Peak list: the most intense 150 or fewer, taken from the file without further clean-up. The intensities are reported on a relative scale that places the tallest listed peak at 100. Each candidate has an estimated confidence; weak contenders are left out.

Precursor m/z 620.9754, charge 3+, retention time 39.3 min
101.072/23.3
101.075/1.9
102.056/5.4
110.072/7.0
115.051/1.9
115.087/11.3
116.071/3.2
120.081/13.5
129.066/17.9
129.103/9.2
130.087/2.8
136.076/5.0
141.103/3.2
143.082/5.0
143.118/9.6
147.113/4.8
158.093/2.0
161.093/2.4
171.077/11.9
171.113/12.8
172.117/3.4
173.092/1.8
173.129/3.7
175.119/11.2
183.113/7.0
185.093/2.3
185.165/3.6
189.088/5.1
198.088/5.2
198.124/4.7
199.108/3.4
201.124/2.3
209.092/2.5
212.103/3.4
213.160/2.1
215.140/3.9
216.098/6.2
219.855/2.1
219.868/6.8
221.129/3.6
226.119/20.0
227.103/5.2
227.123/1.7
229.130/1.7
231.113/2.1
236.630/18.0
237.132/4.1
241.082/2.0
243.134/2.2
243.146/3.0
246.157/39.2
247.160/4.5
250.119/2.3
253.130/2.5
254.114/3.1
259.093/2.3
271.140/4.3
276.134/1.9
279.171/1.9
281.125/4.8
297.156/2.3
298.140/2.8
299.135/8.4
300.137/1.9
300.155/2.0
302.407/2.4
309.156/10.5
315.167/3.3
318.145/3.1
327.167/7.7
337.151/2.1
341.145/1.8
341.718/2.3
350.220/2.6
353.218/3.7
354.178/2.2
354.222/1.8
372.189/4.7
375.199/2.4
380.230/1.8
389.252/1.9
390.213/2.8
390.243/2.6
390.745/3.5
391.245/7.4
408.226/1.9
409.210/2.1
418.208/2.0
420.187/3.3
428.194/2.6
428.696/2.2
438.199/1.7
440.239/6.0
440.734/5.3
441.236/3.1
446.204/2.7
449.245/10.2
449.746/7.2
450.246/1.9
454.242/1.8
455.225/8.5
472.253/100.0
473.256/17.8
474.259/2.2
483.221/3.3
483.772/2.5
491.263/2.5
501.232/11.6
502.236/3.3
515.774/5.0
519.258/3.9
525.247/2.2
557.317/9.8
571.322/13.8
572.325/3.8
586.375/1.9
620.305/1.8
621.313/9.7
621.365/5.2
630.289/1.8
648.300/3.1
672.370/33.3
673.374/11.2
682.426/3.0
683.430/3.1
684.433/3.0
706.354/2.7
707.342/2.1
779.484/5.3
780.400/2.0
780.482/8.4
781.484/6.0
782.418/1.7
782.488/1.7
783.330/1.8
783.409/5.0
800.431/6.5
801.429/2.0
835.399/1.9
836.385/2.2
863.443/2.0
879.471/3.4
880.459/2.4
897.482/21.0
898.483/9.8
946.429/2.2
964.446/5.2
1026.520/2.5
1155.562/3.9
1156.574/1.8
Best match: GASTFK(gg)EEPQTVPEAR
Estimated confidence: 99%
Mods: a diglycine remnant of ubiquitin on K6 | Chemical formula: C79H125N23O29 | Intensity explained: 68% | Bonds covered: 12 of 15 | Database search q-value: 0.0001 | Protein match: Transcription factor JunB (JUNB, P17275) | Measured neutral mass: 1859.904 Da | Order taken from the database: G1-A2, T4-K6
Ion assignments: y4+ at 472.253, y2+ at 246.157, y6+ at 672.370, a2+ at 101.072, y8+ at 897.482, internal-PQ at 226.119, y4++ at 236.630, b2+ at 129.066, y4+ iso1 at 473.256, y5+ at 571.322, imm F at 120.081, internal-ST-H2O at 171.077, internal-K(gg)EE at 501.232, y1+ at 175.119, y6+ iso1 at 673.374, internal-PQT-H2O at 309.156, y8++ at 449.245, y8+ iso1 at 898.483, y4-NH3+ at 455.225, b4-H2O+ at 299.135, internal-PQT at 327.167, y8++ iso1 at 449.746, internal-TV-H2O at 183.113, y7+ at 800.431, b3+ at 216.098, y8-H2O++ at 440.239, imm E at 102.056, y8-NH3++ at 440.734, b3-H2O+ at 198.088, internal-EP at 227.103, b8+ at 964.446, internal-ST at 189.088, y7-NH3+ at 783.409, internal-K(gg)E at 372.189, internal-PQ-CO at 198.124, y2+ iso1 at 247.160, y4++ iso1 at 237.132, internal-FK(gg)E at 519.258, y10+ at 1155.562, y5+ iso1 at 572.325, internal-TV-CO at 173.129, y8-H2O+ at 879.471, internal-EP-CO at 199.108, internal-K(gg)EE-H2O at 483.221, internal-K(gg)EE iso1 at 502.236, y8-NH3++ iso1 at 441.236, internal-FK(gg)EE at 648.300, internal-PEA at 298.140, internal-FK(gg) at 390.213, b5-H2O+ at 446.204, b6+ at 706.354, y9+ at 1026.520, internal-EP-H2O at 209.092, internal-TFK(gg) at 491.263, y8-NH3+ at 880.459, internal-ST-CO at 161.093, y3+ at 375.199, internal-TV at 201.124, internal-EE at 259.093, b8-H2O+ at 946.429, internal-K(gg)E-H2O at 354.178, y4+ iso2 at 474.259, y1-NH3+ at 158.093, y7+ iso1 at 801.429, internal-EE-H2O at 241.082, y8++ iso2 at 450.246, b4-H2O+ iso1 at 300.137, b7+ at 835.399, internal-TFK(gg)E at 620.305, y4-H2O+ at 454.242, y10+ iso1 at 1156.574, y7-H2O+ at 782.418, internal-PQ iso1 at 227.123, y2-NH3+ at 229.130

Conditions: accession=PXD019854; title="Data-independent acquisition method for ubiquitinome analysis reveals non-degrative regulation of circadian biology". The analysed material came from Homo sapiens. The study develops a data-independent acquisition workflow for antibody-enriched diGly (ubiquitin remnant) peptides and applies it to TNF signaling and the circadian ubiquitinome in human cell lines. Experimental condition: strain: U2OS; material: cells; treatment: MG132 (proteasome inhibitor); dose: 10 µM; time: 4 h; medium: DMEM with 10% fetal bovine serum; extract: diGly (K-ε-GG) antibody enrichment; fraction: pool P1. The proteins were cleaved with trypsin. Mass spectrometer Q Exactive, fragmentation HCD.